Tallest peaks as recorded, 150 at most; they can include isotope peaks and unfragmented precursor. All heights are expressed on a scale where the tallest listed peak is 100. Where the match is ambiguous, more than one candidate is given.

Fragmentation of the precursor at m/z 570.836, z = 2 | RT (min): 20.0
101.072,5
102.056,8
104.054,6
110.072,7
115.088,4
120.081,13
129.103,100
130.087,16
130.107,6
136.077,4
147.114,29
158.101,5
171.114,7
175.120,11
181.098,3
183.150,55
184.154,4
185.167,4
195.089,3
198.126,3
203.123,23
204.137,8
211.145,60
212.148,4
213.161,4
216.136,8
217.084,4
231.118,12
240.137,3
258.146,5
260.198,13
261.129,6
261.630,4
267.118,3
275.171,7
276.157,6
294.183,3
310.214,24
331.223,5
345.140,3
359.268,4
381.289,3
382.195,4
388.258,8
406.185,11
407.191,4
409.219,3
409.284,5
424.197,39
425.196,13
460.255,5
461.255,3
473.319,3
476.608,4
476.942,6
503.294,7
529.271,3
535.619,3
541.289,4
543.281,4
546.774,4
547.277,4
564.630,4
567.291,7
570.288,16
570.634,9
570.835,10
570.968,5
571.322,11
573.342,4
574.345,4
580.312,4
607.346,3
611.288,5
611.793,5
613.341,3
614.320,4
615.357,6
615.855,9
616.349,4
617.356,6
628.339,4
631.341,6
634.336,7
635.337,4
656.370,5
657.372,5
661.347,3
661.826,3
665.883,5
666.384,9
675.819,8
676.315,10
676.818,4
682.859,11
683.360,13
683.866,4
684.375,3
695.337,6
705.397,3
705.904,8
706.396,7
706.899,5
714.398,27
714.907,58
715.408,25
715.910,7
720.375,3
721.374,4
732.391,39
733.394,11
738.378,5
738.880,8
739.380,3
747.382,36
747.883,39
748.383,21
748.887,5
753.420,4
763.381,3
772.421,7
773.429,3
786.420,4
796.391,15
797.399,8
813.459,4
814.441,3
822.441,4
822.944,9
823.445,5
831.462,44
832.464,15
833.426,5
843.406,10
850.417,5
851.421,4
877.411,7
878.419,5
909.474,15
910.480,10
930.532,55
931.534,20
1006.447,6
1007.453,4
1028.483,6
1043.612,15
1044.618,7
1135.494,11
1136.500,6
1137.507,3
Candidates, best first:
1) PLVVTQDLAGK, 0.99
PTMs: none
Calculated monoisotopic mass: 1139.6550 Da
Bond coverage: 9 of 10
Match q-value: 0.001
Species: Acididesulfobacillus acetoxydans
Measured neutral mass: 1139.657 Da
Order not shown by the fragments: Q6-D7
Labelled peaks:
m/z 101.07: Q immonium
m/z 129.10: y1-H2O
m/z 130.09: y1-NH3
m/z 130.11: y1-H2O 13C
m/z 147.11: y1
m/z 183.15: a2
m/z 184.15: a2 13C
m/z 204.14: y2
m/z 211.15: b2
m/z 212.15: b2 13C
m/z 258.15: y3-NH3
m/z 275.17: y3
m/z 310.21: b3
m/z 345.14: int TQD
m/z 381.29: a4
m/z 388.26: y4
m/z 409.28: b4
m/z 570.84: parent(2+)
m/z 614.32: y6-NH3
m/z 631.34: y6
m/z 732.39: y7
m/z 733.39: y7 13C
m/z 753.42: b7
m/z 813.46: y8-H2O
m/z 814.44: y8-NH3
m/z 831.46: y8
m/z 832.46: y8 13C
m/z 930.53: y9
m/z 931.53: y9 13C
m/z 1043.61: y10
m/z 1044.62: y10 13C

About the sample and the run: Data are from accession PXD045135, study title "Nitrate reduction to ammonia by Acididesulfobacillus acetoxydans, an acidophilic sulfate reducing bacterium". Sample source (organism): Acididesulfobacillus acetoxydans. Conditions of this sample: strain: DSM 29876; material: cells; medium: anoxic basal medium with glycerol and yeast extract; time: mid-exponential phase; treatment: nitrate as electron acceptor (20 mM nitrate). Protease: trypsin. The peptide ions were fragmented by HCD; the mass spectrometer was Orbitrap Exploris 480.